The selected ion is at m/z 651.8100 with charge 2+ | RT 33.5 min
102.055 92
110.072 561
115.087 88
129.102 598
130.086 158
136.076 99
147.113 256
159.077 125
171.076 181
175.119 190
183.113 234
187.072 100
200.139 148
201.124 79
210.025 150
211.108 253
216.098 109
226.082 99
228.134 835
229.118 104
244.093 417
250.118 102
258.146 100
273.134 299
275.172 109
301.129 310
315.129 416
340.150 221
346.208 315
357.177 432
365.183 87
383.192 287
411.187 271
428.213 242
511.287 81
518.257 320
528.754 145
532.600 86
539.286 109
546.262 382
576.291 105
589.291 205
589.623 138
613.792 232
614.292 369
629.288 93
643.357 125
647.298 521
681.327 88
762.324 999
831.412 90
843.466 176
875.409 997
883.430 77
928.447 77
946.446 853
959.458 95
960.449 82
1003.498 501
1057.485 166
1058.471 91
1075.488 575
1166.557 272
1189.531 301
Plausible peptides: {"INEALDEGDAQK": "99%"}
Modified residues: none
Chemical formula: C53H87N15O23
Intensity explained: 63%
Neutral mass: 1301.605 Da
Stretches of unproven order: G8-D9
What each peak is: [(102.06, "imm E"), (129.10, "y1-18"), (130.09, "y1-17"), (147.11, "y1"), (159.08, "internal EG-28"), (187.07, "internal EG"), (200.14, "a2"), (201.12, "internal LD-28"), (211.11, "b2-17"), (216.10, "internal NE-28"), (226.08, "internal NE-18"), (228.13, "b2"), (229.12, "internal LD"), (244.09, "internal NE"), (258.15, "y2-17"), (275.17, "y2"), (315.13, "internal NEA"), (340.15, "b3-17"), (346.21, "y3"), (357.18, "b3"), (411.19, "b4-17"), (428.21, "b4"), (518.26, "y5"), (629.29, "y6-18"), (647.30, "y6"), (762.32, "y7"), (875.41, "y8"), (946.45, "y9"), (1057.49, "y10-18"), (1058.47, "y10-17"), (1075.49, "y10"), (1189.53, "y11")]

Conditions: Taxonomy: Homo sapiens. Sample details: material: lung tissue; clinical group: lung adenocarcinoma tumor; method: nanoLC-MS/MS, Q Exactive Plus, data-dependent, label-free. Fragmentation method: HCD.